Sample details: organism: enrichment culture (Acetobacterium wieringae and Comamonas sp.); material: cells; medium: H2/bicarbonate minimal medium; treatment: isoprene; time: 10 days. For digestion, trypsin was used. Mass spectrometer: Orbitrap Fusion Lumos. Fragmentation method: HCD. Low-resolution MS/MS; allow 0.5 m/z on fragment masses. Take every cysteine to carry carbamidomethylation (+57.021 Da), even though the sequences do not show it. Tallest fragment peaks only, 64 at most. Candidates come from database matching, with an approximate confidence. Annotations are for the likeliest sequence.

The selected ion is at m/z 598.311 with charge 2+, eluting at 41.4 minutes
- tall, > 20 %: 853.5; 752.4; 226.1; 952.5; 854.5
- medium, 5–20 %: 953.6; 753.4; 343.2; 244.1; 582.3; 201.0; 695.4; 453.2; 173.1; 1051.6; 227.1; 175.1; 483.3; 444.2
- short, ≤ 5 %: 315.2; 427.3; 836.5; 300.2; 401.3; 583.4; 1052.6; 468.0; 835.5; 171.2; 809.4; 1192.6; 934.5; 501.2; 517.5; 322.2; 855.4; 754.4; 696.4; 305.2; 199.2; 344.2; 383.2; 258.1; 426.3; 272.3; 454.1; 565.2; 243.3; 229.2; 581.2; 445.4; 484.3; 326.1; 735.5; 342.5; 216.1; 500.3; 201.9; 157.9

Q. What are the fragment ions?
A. y1 +R 175.1 | y2 +F 322.2 | y3 +M 453.2 | y4 +E 582.3 | y5 +I 695.4 | y6 +G 752.4 | y7 +T 853.5 | y8 +V 952.5 | y9 +V 1051.6 | b2 +(+43.01)-TV 244.1 | b3 +V 343.2 | b4 +T 444.2 | b5 +G 501.2 | y7-H2O 835.5 | y7-NH3 836.5 | y8-H2O 934.5 | y9-H2O++ 517.5 | b2-H2O 226.1 | b5-H2O 483.3 | a3 315.2 | b4 M+1 445.4 | y3 M+1 454.1 | b5-H2O M+1 484.3 | y4 M+1 583.4 | y5 M+1 696.4 | y6 M+1 753.4 | y7 M+1 854.5 | y8 M+1 953.6 | y9 M+1 1052.6

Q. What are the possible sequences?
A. (+43.01)-TVVTGIEMFR [0.85]

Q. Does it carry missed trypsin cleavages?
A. Missed sites: 0.

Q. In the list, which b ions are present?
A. b2, b3, b4 and b5.

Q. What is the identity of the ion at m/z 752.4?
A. Ion y6 is the peak at m/z 752.4: the last 6 residues (GIEMFR), charge 1+.